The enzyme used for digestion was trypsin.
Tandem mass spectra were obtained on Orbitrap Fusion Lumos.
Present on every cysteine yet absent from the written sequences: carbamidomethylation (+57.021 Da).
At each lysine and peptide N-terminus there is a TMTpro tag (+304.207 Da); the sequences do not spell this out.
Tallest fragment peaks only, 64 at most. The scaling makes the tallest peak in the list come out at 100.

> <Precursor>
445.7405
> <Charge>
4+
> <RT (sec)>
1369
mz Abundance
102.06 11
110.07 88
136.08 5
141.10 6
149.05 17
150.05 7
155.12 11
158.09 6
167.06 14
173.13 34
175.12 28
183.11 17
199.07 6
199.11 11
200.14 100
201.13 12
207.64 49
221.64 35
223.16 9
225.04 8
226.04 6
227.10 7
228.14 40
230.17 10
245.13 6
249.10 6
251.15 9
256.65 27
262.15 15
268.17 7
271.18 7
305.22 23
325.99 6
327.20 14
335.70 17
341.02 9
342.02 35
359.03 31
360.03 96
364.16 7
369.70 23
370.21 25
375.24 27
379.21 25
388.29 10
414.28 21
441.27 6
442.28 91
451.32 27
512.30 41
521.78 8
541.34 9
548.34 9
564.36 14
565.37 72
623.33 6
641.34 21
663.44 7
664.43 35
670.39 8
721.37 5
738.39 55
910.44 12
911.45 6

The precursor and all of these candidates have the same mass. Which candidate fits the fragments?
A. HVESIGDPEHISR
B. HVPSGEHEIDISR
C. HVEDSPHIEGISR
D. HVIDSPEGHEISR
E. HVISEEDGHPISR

A

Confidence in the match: almost certain, 99%
Peak labels: imm(E) (102.06) | imm(H) (110.07) | y1-NH3 (158.09) | int(SI-CO) (173.13) | y1 (175.12) | int(SI-H2O) (183.11) | int(PE-CO) (199.11) | int(SI) (201.13) | b1^2 (221.64) | int(HI-CO) (223.16) | int(PE) (227.10) | y2-NH3 (245.13) | int(HI) (251.15) | y4^2 (256.65) | y2 (262.15) | b2^2 (271.18) | cleaved tag (305.22) | b3^2 (335.70) | int(PEH) (364.16) | y6^2 (369.70) | b4-H2O^2 (370.21) | y3 (375.24) | b4^2 (379.21) | a1 (414.28) | b1 (442.28) | y4 (512.30) | b7^2 (521.78) | b2 (541.34) | y5-H2O (623.33) | y5 (641.34) | b3 (670.39) | y6-NH3 (721.37) | y6 (738.39) | y8 (910.44)